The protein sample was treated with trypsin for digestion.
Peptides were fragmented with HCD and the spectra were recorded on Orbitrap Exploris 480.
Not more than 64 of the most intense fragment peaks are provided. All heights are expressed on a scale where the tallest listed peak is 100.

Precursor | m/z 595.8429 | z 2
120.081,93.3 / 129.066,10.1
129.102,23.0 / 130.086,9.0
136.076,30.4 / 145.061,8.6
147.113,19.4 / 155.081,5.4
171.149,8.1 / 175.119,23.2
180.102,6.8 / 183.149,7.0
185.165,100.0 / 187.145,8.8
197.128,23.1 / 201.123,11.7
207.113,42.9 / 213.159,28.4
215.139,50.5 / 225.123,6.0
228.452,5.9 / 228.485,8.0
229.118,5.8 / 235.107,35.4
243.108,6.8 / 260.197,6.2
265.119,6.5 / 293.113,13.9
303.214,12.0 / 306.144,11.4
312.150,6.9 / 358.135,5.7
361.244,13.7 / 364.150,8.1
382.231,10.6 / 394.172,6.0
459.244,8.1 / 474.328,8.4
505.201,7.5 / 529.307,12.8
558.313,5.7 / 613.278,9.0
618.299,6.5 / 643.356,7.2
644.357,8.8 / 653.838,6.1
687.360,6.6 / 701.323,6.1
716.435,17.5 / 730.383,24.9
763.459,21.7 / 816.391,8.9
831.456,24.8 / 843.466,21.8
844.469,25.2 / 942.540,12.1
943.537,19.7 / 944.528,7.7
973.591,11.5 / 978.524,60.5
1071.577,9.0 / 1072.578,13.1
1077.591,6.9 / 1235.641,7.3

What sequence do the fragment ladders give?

The neutral mass of the precursor (m/z 595.8429, 2+) is 1189.671 Da.

y ladder from the C-terminus, baseline water + proton = 19.018:
y1 147.113: +128.095 = K
y2 260.197: +113.084 = L/I
y3 361.244: +101.047 = T
y4 474.328: +113.084 = L/I
y6 716.435: +242.107 = tentatively E + L/I, or N + Q, order unknown
y7 831.456: +115.021 = D
y8 978.524: +147.068 = F
y9 1077.591: +99.067 = V
MH+ exceeds the last y ion by 113.09, corresponding to L/I

These singly charged ions give only part of the sequence: LVFD[gap 242.107]LTLK. Leu and Ile weigh the same, so both are written L.

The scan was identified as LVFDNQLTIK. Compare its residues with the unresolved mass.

242.107: NQ, 242.102 by calculation
Whole peptide: calculated 1189.671 Da, measured 1189.671.

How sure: secure, 99%
Matched peaks: 120.081 (imm. F), 129.102 (y1-H2O), 130.086 (y1-NH3), 147.113 (y1), 185.165 (a2), 213.159 (b2), 260.197 (y2), 358.135 (int. DNQ), 361.244 (y3), 474.328 (y4), 505.201 (int. FDNQ), 716.435 (y6), 831.456 (y7), 978.524 (y8), 1077.591 (y9)
Looks chimeric with: EISFAYEVLSNPEKR/3 at m/z 594.64, with 175.119 (y1), 303.214 (y2), 529.307 (y4), 643.356 (y5), 730.383 (y6), 843.466 (y7), 942.540 (y8), 1071.577 (y9)